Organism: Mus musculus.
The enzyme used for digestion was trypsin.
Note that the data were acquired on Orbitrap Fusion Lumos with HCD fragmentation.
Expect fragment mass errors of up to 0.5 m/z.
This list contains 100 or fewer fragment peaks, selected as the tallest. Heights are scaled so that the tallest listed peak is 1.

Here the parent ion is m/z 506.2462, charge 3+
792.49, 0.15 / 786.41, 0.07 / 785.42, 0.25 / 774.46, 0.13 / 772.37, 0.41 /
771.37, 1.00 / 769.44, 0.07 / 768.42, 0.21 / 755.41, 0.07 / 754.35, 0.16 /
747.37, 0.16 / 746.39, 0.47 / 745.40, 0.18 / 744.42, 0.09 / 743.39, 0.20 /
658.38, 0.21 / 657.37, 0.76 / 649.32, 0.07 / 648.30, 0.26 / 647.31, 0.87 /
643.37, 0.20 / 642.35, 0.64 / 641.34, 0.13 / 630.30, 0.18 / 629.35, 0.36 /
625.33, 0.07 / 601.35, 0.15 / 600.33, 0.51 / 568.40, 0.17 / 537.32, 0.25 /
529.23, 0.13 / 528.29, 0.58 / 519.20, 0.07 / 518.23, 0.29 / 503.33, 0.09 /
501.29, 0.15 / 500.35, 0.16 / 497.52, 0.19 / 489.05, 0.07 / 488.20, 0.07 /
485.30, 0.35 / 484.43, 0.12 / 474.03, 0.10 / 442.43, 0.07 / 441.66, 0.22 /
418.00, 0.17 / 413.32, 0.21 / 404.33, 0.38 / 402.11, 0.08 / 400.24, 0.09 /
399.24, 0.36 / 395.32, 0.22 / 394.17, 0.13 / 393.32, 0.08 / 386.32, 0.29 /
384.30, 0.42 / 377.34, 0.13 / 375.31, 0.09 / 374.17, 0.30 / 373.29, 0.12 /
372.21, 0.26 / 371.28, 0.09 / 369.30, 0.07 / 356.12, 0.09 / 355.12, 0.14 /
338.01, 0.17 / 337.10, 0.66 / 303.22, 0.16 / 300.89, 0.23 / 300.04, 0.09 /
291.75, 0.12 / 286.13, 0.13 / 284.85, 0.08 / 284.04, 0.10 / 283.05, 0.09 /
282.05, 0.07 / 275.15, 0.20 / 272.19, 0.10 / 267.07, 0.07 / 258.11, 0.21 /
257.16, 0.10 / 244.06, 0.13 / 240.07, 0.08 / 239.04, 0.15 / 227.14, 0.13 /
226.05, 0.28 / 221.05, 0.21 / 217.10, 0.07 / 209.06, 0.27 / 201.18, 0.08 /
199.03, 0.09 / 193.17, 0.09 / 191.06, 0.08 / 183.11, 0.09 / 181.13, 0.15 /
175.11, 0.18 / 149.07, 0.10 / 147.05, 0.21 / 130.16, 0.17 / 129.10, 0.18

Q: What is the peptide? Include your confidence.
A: RELENEVENEQK, probability 99%

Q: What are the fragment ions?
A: b6 771.37; y5 647.31; b5 642.35; b4 528.29; y6 746.39; b6 isotope 772.37; y3 404.33; b3 399.24; y6++ 374.17; y4 518.23; b6++ 386.32; y5 isotope 648.30; y2-NH3 or a2 258.11; y1 147.05; y2 275.15; b5 isotope 643.37; a1 or y1-H2O 129.10; y6 isotope 747.37; b4 isotope 529.23; b2 286.13; y2-H2O 257.16; a3 371.28; b3 isotope 400.24; y4 isotope 519.20; b5-NH3 625.33

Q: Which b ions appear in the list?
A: b2, b3, b4, b5 and b6.

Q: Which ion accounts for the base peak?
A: m/z 771.37 corresponds to b6, i.e. the first 6 residues (RELENE), charge 1+.